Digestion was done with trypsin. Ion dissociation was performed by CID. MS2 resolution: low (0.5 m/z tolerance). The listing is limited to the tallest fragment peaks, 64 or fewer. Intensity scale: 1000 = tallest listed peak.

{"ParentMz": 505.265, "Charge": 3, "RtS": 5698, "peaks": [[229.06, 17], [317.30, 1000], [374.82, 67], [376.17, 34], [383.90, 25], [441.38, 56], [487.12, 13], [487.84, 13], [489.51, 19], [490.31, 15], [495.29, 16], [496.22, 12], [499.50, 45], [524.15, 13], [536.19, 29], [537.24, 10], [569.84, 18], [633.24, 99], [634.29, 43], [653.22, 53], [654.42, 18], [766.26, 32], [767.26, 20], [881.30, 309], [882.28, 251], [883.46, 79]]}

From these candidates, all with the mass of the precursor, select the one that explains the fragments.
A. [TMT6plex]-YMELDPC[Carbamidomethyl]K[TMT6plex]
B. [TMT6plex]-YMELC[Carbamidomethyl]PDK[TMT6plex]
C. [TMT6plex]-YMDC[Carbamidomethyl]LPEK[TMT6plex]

A; [TMT6plex]-YMELDPC[Carbamidomethyl]K[TMT6plex].

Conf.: firm, 99%
Fragment ions: {"376.17": "y1+", "536.19": "y2+", "633.24": "y3+", "317.30": "y3++", "524.15": "b2+", "653.22": "b3+", "766.26": "b4+", "383.90": "b4++", "881.30": "b5+", "441.38": "b5++", "499.50": "precursor-H2O+++", "537.24": "y2+ 13C", "634.29": "y3+ 13C", "767.26": "b4+ 13C"}